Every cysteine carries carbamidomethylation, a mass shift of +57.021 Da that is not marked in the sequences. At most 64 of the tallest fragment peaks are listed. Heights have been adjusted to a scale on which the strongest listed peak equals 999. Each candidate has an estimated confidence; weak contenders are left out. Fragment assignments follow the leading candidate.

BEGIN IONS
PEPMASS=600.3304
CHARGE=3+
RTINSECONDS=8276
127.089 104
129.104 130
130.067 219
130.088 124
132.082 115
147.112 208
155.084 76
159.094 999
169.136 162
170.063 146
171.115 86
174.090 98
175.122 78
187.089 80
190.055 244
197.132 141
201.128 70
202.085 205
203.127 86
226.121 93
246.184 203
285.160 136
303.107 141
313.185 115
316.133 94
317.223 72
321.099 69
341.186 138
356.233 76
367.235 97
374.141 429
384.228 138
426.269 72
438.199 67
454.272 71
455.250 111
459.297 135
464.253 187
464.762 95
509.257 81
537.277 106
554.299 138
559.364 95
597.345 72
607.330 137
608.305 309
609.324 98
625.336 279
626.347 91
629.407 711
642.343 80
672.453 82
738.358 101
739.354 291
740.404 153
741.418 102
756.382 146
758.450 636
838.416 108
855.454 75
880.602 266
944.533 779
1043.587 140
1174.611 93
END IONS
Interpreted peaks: 147.112: y1 +K | 246.184: y2 +V | 459.297: y4 +NV | 629.407: y6 +GL | 758.450: y7 +E | 944.533: y8 +W | 1043.587: y9 +V | 202.085: b2 +NS | 554.299: b6 | 625.336: b7 +A | 756.382: b8 +M | 855.454: b9 +V | 129.104: y1-H2O | 130.088: y1-NH3 | 741.418: y7-NH3 | 464.253: y8-NH3 2+ | 438.199: b5-NH3 | 537.277: b6-NH3 | 607.330: b7-H2O | 608.305: b7-NH3 | 738.358: b8-H2O | 739.354: b8-NH3 | 838.416: b9-NH3 | 174.090: a2 | 597.345: a7 | 127.089: int(GP-CO) | 155.084: int(GP) | 169.136: int(PV-CO) | 171.115: int(VA) | 197.132: int(PV) | 285.160: int(GLN) | 316.133: int(WE) | 341.186: int(SGPV) | 384.228: int(GLNV) | 159.094: immonium W
Sequences that fit:
1. NSGPVVAMVWEGLNVVK | firm, 99%
Molecular formula: C81H131N21O23S
Precursor error: +13.7 ppm
Matched intensity: 68%
Bond coverage: 10 of 16
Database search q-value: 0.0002
Precursor neutral mass: 1797.969 Da
Termini: one end was not made by the enzyme
Residues whose order the peaks leave open: N1-S2, G3-V6, G12-L13, N14-V15

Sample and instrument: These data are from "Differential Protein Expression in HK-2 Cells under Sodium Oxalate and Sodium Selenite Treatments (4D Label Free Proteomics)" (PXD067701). Sample source (organism): Homo sapiens. Sample conditions: strain: HK-2; material: cells. Cleavage enzyme: trypsin. Recorded with HCD fragmentation (instrument: Q Exactive).